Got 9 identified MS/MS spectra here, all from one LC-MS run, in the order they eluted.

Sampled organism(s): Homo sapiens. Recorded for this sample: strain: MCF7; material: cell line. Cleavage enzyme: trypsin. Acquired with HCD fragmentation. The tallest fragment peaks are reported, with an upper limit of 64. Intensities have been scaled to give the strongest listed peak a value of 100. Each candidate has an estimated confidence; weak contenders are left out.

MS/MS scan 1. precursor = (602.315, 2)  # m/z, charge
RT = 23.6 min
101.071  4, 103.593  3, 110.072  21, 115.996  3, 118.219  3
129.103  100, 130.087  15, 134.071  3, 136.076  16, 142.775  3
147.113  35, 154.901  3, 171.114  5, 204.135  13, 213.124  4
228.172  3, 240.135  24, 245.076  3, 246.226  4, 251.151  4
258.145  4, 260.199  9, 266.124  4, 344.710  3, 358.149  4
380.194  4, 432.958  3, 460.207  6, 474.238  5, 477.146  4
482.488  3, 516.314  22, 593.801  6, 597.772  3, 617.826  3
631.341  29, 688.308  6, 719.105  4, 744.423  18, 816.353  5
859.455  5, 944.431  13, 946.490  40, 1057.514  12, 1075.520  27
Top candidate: KESDLN[Deamidated]GAQIK
Assignment confidence: 99%
Monoisotopic mass: 1202.6143 Da
Order taken from the database: G7-Q9
Fragment ions:
imm Q 101.071
y1-H2O 129.103
y1-NH3 130.087
y1 147.113
b2-H2O 240.135
b2 258.145
y2 260.199
b4 460.207
y5 516.314
precursor-NH3(2+) 593.801
y6 631.341
b6 688.308
y7 744.423
y8 859.455
b9 944.431
y9 946.490
b10 1057.514
y10 1075.520

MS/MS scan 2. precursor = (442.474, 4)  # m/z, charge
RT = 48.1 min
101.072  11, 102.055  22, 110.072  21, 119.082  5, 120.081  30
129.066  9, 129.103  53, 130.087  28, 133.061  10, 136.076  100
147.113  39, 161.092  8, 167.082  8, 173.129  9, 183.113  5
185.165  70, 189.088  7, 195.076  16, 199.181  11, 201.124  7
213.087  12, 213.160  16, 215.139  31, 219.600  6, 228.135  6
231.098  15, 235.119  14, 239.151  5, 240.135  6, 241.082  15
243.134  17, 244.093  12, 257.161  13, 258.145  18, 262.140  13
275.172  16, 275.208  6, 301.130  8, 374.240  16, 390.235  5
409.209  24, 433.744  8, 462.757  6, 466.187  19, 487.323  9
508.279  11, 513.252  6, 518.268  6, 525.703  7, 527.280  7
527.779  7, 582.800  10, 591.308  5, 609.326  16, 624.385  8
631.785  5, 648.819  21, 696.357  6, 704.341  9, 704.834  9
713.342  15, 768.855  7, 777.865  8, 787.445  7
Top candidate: VLEEN[Deamidated]QEHYHIVQK
Assignment confidence: 90%
Close rivals: VLEENQ[Deamidated]EHYHIVQK (5%)
Positional isomers that this scan does not fully resolve.
Monoisotopic mass: 1765.8635 Da
Order taken from the database: V1-L2
Fragment ions, taking the likeliest candidate:
imm Q 101.072
imm E 102.055
imm H 110.072
y1-H2O 129.103
y1-NH3 130.087
imm Y 136.076
y1 147.113
a2 185.165
b2 213.160
internal-LE-CO 215.139
internal-VQ 228.135
internal-LE 243.134
internal-N[Deamidated]Q 244.093
y2-H2O 257.161
y2-NH3 258.145
y2 275.172
internal-HY 301.130
y3 374.240
y7(2+) 462.757
y4 487.323
y8-H2O(2+) 518.268
y8(2+) 527.280
y8(2+) 13C 527.779
y9-NH3(2+) 582.800
y9(2+) 591.308
y5 624.385
y10(2+) 648.819
y11-H2O(2+) 704.341
y11-NH3(2+) 704.834
y11(2+) 713.342
y12-H2O(2+) 768.855
y12(2+) 777.865
y6 787.445

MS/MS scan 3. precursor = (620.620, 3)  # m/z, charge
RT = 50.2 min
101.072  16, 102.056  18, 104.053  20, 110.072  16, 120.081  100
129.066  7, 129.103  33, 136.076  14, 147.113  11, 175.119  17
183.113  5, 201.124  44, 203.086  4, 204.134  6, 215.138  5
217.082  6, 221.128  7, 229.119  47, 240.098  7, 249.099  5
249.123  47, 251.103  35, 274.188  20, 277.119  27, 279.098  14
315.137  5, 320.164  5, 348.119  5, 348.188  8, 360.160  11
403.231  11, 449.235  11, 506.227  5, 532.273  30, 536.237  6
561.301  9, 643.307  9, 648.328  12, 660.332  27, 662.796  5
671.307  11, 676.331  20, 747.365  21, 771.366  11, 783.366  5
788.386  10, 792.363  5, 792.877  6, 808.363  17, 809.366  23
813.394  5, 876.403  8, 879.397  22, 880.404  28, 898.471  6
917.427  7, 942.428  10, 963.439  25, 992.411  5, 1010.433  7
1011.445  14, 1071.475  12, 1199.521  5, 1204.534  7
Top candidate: FELQHGTEEQQEEVR via the M+1 peak
Assignment confidence: 85%
Monoisotopic mass: 1857.8493 Da
Order taken from the database: F1-E2, L3-Q4, G6-T7
Fragment ions:
imm Q 101.072
imm E 102.056
imm H 110.072
imm F 120.081
y1 175.119
internal-EV-CO 201.124
internal-EV 229.119
a2 249.123
y2 274.188
b2 277.119
y3 403.231
y4 532.273
b9(2+) 536.237
y5-NH3 643.307
y5 660.332
y11-NH3(2+) 662.796
y11(2+) 671.307
y6-NH3 771.366
y13-NH3(2+) 783.366
y6 788.386
b7 813.394
y7 917.427
b8 942.428
b9 1071.475
b10 1199.521
y10 1204.534

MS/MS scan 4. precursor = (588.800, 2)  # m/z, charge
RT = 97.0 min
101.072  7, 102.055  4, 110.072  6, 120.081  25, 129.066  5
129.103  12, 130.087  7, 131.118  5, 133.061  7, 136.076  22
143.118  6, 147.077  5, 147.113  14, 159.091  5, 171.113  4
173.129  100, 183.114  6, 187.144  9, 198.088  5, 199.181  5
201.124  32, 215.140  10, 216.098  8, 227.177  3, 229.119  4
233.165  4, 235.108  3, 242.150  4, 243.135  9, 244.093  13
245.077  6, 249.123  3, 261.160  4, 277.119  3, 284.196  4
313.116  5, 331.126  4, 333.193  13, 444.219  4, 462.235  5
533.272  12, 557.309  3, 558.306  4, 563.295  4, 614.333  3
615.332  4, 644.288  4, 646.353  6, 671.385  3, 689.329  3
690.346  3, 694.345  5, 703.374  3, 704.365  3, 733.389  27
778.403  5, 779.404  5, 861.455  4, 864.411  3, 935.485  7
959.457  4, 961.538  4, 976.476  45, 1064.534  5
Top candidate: SLN[Deamidated]QSLAEWK
Assignment confidence: 90%
Close rivals: SLNQ[Deamidated]SLAEWK (5%)
Positional isomers that this scan does not fully resolve.
Monoisotopic mass: 1175.5823 Da
Order taken from the database: S1-L2
Fragment ions, taking the likeliest candidate:
imm Q 101.072
imm E 102.055
y1-H2O 129.103
y1-NH3 130.087
y1 147.113
imm W 159.091
a2 173.129
b2-H2O 183.114
internal-QS-H2O 198.088
b2 201.124
internal-QS 216.098
internal-LN[Deamidated] 229.119
internal-N[Deamidated]Q 244.093
internal-N[Deamidated]QS-H2O 313.116
internal-N[Deamidated]QS 331.126
y2 333.193
y3 462.235
y4 533.272
y5 646.353
y6 733.389
y7 861.455
y8-NH3 959.457
y8 976.476

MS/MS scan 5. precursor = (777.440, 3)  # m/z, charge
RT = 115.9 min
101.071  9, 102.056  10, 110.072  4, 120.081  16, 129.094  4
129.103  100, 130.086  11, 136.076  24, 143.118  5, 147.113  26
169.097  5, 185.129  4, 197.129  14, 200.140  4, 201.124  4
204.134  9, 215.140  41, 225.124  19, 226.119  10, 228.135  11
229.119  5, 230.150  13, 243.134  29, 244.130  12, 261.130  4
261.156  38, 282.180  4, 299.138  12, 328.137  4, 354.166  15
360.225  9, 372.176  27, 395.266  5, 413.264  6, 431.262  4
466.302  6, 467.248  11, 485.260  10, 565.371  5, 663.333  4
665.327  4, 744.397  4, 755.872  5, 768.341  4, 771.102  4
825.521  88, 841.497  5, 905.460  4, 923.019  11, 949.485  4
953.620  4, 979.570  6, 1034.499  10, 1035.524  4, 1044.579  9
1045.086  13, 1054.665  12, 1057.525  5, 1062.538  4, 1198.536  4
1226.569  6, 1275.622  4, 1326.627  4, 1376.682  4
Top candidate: ELELYKEELQTKPALLAVNK via the M+1 peak
Assignment confidence: 90%
Monoisotopic mass: 2328.2941 Da
Order taken from the database: E1-L2, K6-E7, L9-Q10, P13-L16
Fragment ions:
imm Q 101.071
a1 102.056
y1-H2O 129.103
y1-NH3 130.086
imm Y 136.076
y1 147.113
internal-PA 169.097
internal-AL 185.129
a2 215.140
b2-H2O 225.124
internal-TK 230.150
b2 243.134
y2-NH3 244.130
y2 261.156
internal-PAL 282.180
b3-H2O 354.166
y3 360.225
b3 372.176
internal-PALL 395.266
y8(2+) 413.264
y4 431.262
internal-PALLA 466.302
b4-H2O 467.248
b4 485.260
internal-PALLAV 565.371
precursor-H2O(3+) 771.102
y8 825.521
y15(2+) 841.497
b7 905.460
y16(2+) 923.019
y9 953.620
y17(2+) 979.570
b8 1034.499
y10 1054.665
b11 1376.682

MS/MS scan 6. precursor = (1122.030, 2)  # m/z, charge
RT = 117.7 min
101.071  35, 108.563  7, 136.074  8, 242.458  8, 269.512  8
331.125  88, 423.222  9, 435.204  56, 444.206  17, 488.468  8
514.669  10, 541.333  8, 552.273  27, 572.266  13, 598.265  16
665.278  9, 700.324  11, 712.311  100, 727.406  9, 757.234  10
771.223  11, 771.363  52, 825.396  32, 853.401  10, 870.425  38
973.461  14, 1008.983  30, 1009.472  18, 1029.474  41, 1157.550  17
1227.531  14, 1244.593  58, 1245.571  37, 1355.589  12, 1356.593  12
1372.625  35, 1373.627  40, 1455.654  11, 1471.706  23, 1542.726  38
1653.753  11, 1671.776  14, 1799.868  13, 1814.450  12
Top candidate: SDQLQQAVQSQGFINYC[Carbamidomethyl]QK via the M+1 peak
Assignment confidence: 85%
Monoisotopic mass: 2241.0484 Da
Order taken from the database: S1-Q3, G12-F13, C17-K19
Fragment ions:
imm Q 101.071
imm Y 136.074
b3 331.125
y3 435.204
b4 444.206
b5 572.266
y4 598.265
b6 700.324
y5 712.311
b7 771.363
y6 825.396
b8-NH3 853.401
b8 870.425
y8 1029.474
y9 1157.550
y10-NH3 1227.531
y10 1244.593
y11-NH3 1355.589
y11-NH3 13C 1356.593
y11 1372.625
y11 13C 1373.627
y12 1471.706
y13 1542.726
y14-NH3 1653.753

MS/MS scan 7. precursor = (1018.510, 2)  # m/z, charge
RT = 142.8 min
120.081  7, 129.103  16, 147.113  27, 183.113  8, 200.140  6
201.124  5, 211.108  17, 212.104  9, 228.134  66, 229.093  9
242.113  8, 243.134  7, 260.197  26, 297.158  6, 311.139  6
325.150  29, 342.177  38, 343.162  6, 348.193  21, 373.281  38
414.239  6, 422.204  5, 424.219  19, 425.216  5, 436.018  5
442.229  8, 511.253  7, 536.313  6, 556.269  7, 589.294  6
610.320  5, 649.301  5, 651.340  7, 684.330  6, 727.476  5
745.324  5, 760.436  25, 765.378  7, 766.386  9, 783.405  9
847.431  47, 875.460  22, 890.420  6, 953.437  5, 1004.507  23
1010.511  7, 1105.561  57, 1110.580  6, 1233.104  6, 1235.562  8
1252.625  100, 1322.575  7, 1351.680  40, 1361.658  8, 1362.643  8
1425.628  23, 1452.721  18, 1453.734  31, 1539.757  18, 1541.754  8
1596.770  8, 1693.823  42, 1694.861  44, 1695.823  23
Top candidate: LNNPGSTVFTEDC[Carbamidomethyl]NILLK via the M+1 peak
Assignment confidence: 90%
Monoisotopic mass: 2034.0092 Da
Order taken from the database: L1-N2, C13-I15
Fragment ions:
imm F 120.081
y1-H2O 129.103
y1 147.113
internal-TV-H2O 183.113
a2 200.140
internal-TV 201.124
b2-NH3 211.108
internal-NP 212.104
b2 228.134
internal-NN 229.093
internal-PGS 242.113
y2 260.197
b3-NH3 325.150
b3 342.177
internal-PGST 343.162
internal-TVF 348.193
y3 373.281
b4-NH3 422.204
internal-PGSTV 442.229
internal-PGSTVF 589.294
b7 684.330
y6 760.436
b8-H2O 765.378
b8-NH3 766.386
b8 783.405
y15(2+) 847.431
y7 875.460
y8 1004.507
y9 1105.561
y10 1252.625
y11 1351.680
y12 1452.721
y12 13C 1453.734
y13 1539.757
y14 1596.770
y15 1693.823

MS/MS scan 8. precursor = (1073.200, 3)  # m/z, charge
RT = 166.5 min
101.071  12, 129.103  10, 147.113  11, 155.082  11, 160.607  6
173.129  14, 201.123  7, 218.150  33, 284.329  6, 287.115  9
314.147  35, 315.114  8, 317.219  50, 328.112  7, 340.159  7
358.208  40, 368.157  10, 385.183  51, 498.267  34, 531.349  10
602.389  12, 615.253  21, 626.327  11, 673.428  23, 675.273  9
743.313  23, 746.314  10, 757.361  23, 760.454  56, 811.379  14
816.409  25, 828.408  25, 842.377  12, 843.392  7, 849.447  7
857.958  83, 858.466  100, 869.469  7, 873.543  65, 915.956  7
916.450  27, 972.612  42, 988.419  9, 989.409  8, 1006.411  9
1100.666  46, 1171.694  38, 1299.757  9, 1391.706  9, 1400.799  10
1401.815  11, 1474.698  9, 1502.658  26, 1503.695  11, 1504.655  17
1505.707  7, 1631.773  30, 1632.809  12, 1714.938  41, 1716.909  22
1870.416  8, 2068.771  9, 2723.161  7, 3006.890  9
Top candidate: ANQAIQMAC[Carbamidomethyl]QSLGEPGC[Carbamidomethyl]TQAQVLSAATIVAK via the M+1 peak
Assignment confidence: 90%
Monoisotopic mass: 3215.5737 Da
Order taken from the database: A1-Q3, Q10-E14, P15-C17, T27-I28
Fragment ions:
imm Q 101.071
y1-H2O 129.103
y1 147.113
internal-PG 155.082
y2-NH3 201.123
y2 218.150
b3 314.147
internal-PGC[Carbamidomethyl] 315.114
y3 317.219
b4-NH3 368.157
b4 385.183
b5 498.267
y5 531.349
y6 602.389
internal-PGC[Carbamidomethyl]TQA 615.253
b6 626.327
y7 673.428
b7 757.361
y8 760.454
b8-NH3 811.379
b8 828.408
y17-NH3(2+) 849.447
y17(2+) 857.958
y17(2+) 13C 858.466
y9 873.543
y10 972.612
b9 988.419
y11 1100.666
y12 1171.694
y13 1299.757
y14 1400.799
b14 1502.658
y17 1714.938

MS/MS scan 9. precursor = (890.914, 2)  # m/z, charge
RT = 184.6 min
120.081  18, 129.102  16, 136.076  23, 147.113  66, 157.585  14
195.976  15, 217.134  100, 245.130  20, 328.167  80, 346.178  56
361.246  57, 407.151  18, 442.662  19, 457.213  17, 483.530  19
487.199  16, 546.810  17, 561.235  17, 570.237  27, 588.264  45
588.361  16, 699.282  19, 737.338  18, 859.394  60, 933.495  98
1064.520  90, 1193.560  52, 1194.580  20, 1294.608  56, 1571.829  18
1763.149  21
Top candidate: [Gln->pyro-Glu]-QMPFTEMSEENITIK
Assignment confidence: 99%
Monoisotopic mass: 1779.8059 Da
Order taken from the database: Q1-F4, S8-E10, N11-I12, T13-I14
Fragment ions:
imm F 120.081
y1-H2O 129.102
y1 147.113
y3 361.246
b4 487.199
b5-H2O 570.237
y5 588.361
b6-H2O 699.282
y8 933.495
y9 1064.520
y10 1193.560
y11 1294.608